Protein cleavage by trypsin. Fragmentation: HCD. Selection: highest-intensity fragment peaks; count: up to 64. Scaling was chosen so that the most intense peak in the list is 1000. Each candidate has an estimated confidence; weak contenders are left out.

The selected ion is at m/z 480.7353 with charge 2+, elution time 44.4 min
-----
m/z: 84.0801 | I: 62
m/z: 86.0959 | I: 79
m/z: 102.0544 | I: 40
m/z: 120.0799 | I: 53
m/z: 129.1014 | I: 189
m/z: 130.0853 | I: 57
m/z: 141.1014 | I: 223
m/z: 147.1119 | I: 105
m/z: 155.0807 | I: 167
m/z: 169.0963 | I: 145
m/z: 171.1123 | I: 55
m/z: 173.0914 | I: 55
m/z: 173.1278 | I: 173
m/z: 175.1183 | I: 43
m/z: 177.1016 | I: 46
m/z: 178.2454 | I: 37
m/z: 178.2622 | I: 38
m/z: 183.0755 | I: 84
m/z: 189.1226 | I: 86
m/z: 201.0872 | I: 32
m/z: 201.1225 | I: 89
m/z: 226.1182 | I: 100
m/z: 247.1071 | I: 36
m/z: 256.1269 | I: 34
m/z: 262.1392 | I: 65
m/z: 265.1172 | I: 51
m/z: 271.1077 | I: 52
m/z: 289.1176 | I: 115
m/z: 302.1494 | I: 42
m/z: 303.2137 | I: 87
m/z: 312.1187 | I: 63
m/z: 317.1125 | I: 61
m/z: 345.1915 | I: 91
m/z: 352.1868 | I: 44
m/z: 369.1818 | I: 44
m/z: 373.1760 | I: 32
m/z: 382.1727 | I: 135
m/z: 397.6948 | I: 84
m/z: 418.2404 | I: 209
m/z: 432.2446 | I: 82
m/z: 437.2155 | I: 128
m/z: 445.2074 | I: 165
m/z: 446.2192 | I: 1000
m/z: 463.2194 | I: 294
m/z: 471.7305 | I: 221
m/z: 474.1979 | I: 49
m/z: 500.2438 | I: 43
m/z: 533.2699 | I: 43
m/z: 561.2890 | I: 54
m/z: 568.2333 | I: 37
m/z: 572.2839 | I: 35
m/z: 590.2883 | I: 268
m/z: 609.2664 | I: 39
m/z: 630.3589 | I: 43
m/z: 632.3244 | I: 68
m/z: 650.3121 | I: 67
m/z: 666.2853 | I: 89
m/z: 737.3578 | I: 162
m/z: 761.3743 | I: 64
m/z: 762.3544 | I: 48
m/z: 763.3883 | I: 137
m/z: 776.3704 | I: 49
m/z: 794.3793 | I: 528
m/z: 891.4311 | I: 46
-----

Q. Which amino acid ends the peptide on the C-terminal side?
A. Lysine, symbol K.

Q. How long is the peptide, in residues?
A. 9 amino acid residues.

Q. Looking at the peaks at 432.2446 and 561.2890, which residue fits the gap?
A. With a residue mass of 129.0426, glutamate (E) matches the gap of 129.0444.

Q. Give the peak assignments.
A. 147.1119 (y1) | 262.1392 (y2) | 432.2446 (y4) | 561.2890 (y5) | 632.3244 (y6) | 761.3743 (y7) | 129.1014 (y1-H2O) | 130.0853 (y1-NH3) | 183.0755 (b2-NH3) | 312.1187 (b3-NH3) | 382.1727 (b4-H2O) | 568.2333 (b6-H2O) | 471.7305 (precursor-H2O(2+)) | 84.0801 (imm K-NH3) | 86.0959 (imm L/I) | 102.0544 (imm E)

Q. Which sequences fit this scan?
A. QAEAEGLDK
Certainty: 99%

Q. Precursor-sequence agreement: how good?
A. The calculated m/z equals 480.7353; accordingly, the error equals +0.1 ppm.

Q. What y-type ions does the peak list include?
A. y1, y2, y4, y5, y6 and y7.